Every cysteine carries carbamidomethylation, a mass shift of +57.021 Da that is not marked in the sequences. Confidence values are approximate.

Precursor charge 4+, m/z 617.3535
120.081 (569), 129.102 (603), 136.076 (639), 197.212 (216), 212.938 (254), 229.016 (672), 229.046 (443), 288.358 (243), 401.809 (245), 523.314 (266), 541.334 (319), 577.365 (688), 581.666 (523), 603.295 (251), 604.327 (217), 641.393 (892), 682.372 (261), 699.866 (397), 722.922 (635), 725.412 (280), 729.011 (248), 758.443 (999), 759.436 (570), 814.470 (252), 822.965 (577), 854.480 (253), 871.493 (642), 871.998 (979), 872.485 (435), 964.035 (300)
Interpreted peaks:
577.365,y10++
641.393,y11++ +Q
722.922,y12++ +Y
758.443,y13++ +A
822.965,y14++ +E
871.493,y15++ +P
541.334,b5+
725.412,b7+ +PS
136.076,immonium Y
871.998,y15++ iso1
Rank 1: KTLPTPSPEAYQAMLLRIARIP - very likely
Modifications: none; Formula: C112H188N30O30S; Calculated monoisotopic mass: 2465.3828 Da; Error: +0.8 ppm; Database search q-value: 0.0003; Observed mass: 2465.385 Da; Order not fixed by the main ion series: K1-T5, P6-S7, A13-P22

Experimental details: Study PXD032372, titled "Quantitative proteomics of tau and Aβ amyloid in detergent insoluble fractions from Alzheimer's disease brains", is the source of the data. The sample comes from Homo sapiens. Sample conditions: material: frontal cortex; clinical group: Alzheimer's disease. Digested with Lys-N. Peptides were fragmented with HCD and the spectra were recorded on Orbitrap Eclipse.